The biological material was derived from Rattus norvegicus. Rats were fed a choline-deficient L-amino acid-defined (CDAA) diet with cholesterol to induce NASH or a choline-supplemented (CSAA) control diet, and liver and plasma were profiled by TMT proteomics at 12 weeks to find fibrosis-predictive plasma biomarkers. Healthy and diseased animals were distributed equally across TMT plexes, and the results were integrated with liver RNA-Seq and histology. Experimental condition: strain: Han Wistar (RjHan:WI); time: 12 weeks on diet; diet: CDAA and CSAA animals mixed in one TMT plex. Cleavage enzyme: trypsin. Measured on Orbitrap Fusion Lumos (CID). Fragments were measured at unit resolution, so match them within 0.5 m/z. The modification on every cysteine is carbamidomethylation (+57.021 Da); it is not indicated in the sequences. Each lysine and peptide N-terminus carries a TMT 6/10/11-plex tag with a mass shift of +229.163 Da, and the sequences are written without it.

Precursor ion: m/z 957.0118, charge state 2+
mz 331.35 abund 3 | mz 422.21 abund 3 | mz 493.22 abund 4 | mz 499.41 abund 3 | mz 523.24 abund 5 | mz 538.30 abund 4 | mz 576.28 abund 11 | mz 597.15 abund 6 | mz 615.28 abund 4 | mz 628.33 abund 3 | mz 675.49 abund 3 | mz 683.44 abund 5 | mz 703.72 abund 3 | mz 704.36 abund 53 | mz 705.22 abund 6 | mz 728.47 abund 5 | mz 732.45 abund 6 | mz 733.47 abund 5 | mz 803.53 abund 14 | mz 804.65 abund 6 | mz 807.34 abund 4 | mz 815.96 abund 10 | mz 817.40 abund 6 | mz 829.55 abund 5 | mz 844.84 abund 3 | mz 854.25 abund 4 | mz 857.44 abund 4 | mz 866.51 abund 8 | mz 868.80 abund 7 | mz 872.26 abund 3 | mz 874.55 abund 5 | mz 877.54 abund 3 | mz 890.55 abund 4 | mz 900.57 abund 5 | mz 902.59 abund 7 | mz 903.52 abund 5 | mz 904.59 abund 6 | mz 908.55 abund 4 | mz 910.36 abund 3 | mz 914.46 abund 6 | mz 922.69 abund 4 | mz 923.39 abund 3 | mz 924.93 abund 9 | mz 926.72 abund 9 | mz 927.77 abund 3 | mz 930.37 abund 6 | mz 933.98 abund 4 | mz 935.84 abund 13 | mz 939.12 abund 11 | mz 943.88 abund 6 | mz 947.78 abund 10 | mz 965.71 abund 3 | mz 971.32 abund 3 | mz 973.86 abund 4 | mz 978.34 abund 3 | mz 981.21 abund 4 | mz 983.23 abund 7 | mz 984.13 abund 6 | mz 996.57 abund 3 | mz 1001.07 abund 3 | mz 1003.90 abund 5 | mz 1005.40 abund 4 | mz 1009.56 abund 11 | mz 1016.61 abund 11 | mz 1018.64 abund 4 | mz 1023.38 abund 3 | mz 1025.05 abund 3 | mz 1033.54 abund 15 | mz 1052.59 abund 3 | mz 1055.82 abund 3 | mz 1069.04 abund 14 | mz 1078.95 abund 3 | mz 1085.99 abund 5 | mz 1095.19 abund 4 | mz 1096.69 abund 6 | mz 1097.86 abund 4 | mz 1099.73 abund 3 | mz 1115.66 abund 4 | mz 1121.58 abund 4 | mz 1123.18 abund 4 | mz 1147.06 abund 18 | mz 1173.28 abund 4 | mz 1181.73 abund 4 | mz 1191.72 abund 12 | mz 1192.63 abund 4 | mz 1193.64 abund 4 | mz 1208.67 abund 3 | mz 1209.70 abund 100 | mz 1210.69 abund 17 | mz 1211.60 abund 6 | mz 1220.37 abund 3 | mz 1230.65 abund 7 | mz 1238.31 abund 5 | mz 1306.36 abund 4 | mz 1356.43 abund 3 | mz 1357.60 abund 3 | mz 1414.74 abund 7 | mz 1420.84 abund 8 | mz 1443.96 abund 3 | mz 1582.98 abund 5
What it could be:
1) TPAPSPQTSIPNPITY: 99%
Elemental formula: C84[13C]4H138N19[15N]O27
Bond coverage: 8 of 15
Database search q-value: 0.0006
Protein match: NADH dehydrogenase [ubiquinone] 1 beta subcomplex subunit 10 (Ndufb10, A6HCX0)
Protein's organism: Rattus norvegicus
Measured neutral mass: 1912.009 Da
Peak identities: 331.35 is b1+, 493.22 is y4+, 499.41 is b3+, 683.44 is b5+, 704.36 is y6+, 705.22 is y6+ M+1, 817.40 is y7+, 890.55 is b7-H2O+, 904.59 is y8+, 908.55 is b7+, 947.78 is p-H2O++, 1009.56 is b8+, 1096.69 is b9+, 1097.86 is b9+ M+1, 1115.66 is y10-H2O+, 1181.73 is a10+, 1191.72 is b10-H2O+, 1209.70 is b10+, 1210.69 is b10+ M+1, 1230.65 is y11+, 1414.74 is y13+, 1420.84 is b12+